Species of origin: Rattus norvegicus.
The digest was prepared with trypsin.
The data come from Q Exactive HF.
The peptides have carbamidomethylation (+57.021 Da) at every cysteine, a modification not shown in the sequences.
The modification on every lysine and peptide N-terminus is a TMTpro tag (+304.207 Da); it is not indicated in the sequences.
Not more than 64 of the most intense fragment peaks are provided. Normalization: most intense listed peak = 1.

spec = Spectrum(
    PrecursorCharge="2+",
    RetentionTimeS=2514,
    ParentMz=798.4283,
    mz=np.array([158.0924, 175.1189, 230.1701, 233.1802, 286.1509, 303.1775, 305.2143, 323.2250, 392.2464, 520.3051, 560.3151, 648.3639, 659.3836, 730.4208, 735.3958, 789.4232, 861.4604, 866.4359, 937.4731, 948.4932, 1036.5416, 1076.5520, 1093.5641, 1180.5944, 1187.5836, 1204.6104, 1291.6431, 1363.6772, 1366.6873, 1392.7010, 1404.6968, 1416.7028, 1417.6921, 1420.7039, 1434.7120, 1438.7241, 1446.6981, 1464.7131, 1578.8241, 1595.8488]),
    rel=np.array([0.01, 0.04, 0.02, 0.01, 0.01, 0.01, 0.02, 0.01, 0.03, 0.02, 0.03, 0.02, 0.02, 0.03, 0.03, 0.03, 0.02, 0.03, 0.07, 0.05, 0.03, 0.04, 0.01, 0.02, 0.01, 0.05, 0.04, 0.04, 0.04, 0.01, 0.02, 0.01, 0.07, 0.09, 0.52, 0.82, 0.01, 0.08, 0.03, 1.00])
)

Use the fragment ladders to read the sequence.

For the precursor at m/z 798.4283 in charge state 2+, the neutral mass is 1594.842 Da.

Here is the y series, read from the C-terminus and starting from water plus a proton (19.018):
y1 175.1189: +156.1011 = R
y? 303.1775: +128.0586 = a gap that may be Q, or A + G (this step gives no order)
y? 560.3151: +257.1376 = a gap that may be R + T (this step gives no order)
y? 659.3836: +99.0685 = V
y? 730.4208: +71.0372 = A
y? 861.4604: +131.0396 = M
y? 948.4932: +87.0328 = S
y? 1076.5520: +128.0588 = Q
y? 1204.6104: +128.0584 = Q
MH+ minus the last y ion: 391.24 = S with the terminal +304.21

b series from the N-terminal end, starting value H+ (1.007):
b1 392.2464: +391.2391 = S with the terminal +304.21
b2 520.3051: +128.0587 = Q
b3 648.3639: +128.0588 = Q
b4 735.3958: +87.0319 = S
b5 866.4359: +131.0401 = M
b6 937.4731: +71.0372 = A
b7 1036.5416: +99.0685 = V
b8 1093.5641: +57.0225 = G
b9 1180.5944: +87.0303 = S

b 1180.5944 plus y 303.1775 differs from the neutral mass plus two protons by 113.08 = L/I

So far the sequence reads SQQSMAVGSL[128.0586]R, with masses in place of the unread parts. Mass does not tell L from I, so L stands for either.

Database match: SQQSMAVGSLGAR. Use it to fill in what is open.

GA weighs 128.059, for the gap of 128.0586.
The whole peptide comes to 1594.842 Da, against 1594.842 measured.

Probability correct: 0.99
Peak annotations:
mz,ion
1595.8488,parent
937.4731,b6
948.4932,y10
1204.6104,y12
1076.5520,y11
175.1189,y1
789.4232,parent-H2O++
1036.5416,b7
392.2464,b1
560.3151,y6
866.4359,b5
730.4208,y8
735.3958,b4
648.3639,b3
861.4604,y9
305.2143,intact tag
520.3051,b2
659.3836,y7
1180.5944,b9
286.1509,y3-NH3
158.0924,y1-NH3
1093.5641,b8
1187.5836,y12-NH3
303.1775,y3